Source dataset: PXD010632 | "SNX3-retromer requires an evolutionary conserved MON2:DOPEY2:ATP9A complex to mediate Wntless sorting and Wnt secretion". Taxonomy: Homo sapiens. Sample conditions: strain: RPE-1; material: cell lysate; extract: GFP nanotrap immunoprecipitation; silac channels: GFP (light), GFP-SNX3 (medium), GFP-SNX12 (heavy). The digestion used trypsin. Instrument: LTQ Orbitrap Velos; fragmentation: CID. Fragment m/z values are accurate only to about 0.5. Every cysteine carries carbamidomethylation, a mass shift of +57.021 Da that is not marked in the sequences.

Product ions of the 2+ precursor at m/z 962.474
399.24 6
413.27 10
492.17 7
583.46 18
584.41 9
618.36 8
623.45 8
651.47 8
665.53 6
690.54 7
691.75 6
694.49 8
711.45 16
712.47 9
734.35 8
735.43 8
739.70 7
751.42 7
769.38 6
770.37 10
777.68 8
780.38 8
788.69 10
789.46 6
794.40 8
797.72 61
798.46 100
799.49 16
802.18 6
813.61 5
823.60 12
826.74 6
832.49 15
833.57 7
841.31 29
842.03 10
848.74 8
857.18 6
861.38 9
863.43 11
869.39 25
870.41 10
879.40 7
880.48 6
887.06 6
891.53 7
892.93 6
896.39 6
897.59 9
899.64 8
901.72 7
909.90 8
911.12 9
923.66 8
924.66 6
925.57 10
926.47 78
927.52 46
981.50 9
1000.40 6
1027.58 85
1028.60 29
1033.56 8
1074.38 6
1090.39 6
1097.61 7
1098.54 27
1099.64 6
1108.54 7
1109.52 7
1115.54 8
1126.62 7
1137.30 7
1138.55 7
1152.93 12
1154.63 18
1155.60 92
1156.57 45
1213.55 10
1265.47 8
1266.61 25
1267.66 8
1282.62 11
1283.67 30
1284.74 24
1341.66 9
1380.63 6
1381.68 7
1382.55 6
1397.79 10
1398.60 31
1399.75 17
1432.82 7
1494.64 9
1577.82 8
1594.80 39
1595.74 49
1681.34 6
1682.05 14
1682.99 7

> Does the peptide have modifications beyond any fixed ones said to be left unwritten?
Yes, this peptide carries a heavy SILAC label on R19.

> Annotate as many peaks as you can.
* 798.46 = y7
* 1155.60 = y12
* 1027.58 = y10
* 926.47 = y9
* 797.72 = y16²⁺
* 927.52 = y9 isotope
* 1156.57 = y12 isotope
* 1594.80 = y16
* 1398.60 = y14 or b15
* 1283.67 = y13
* 1028.60 = y10 isotope
* 1098.54 = y11
* 1266.61 = y13-NH3
* 869.39 = y8
* 1284.74 = y13 isotope
* 583.46 = y5
* 711.45 = y6
* 799.49 = y7 isotope
* 832.49 = y17-H2O²⁺
* 413.27 = y3
* 870.41 = y8 isotope
* 1213.55 = b13
* 1494.64 = b16-NH3
* 981.50 = b10-NH3
* 584.41 = y5 isotope
* 1341.66 = b14
* 712.47 = y6 isotope
* 780.38 = y7-H2O
* 1267.66 = y13-NH3 isotope
* 1577.82 = y16-NH3
* 879.40 = b9-H2O
* 1126.62 = b12
* 1108.54 = b12-H2O
* 1138.55 = y12-NH3
* 751.42 = b7-H2O
* 1099.64 = y11 isotope
* 769.38 = b7
* 399.24 = a4

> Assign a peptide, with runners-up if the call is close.
1) NQSPVDQGATGASQGLLDR[Label:13C(6)15N(4)] (confidence 99%)

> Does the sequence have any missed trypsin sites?
Zero missed sites.

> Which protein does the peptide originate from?
Syndecan-1 (SDC1, P18827), residues 231 to 249.